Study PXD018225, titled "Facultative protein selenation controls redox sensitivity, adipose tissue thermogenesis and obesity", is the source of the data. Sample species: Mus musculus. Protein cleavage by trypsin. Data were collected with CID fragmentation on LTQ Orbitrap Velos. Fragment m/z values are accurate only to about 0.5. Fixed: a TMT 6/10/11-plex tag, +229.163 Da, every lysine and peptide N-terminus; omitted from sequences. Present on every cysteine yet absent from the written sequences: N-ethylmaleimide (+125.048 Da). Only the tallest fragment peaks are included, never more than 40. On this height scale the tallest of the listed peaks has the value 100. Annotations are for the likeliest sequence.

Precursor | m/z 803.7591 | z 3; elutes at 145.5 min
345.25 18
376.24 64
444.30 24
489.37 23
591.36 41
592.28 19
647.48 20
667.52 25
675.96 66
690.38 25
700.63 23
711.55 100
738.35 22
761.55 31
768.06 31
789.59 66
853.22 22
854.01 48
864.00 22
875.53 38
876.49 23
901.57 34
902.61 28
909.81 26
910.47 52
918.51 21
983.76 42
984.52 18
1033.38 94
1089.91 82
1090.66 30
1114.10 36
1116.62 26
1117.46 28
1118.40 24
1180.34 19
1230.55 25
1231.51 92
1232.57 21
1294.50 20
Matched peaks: {"345.25": "y3", "444.30": "y4", "591.36": "y5", "761.55": "y7", "875.53": "y8", "1116.62": "y11", "647.48": "b9++", "675.96": "b10++", "711.55": "b11++", "768.06": "b12++", "853.22": "b14++", "909.81": "b15++", "983.76": "b16++", "1033.38": "b17++", "1089.91": "b18++", "592.28": "y5 isotope", "876.49": "y8 isotope"}
First choice: EEADEYVDIGALNGIFVLGR - highly likely, 90%
Precursor mass error: +5.3 ppm | Intensity explained: 48% | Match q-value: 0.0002 | From protein: ATP-citrate synthase (Acly, Q91V92) | Neutral mass: 2408.255 Da | Residues whose order the peaks leave open: E1-I9, G19-R20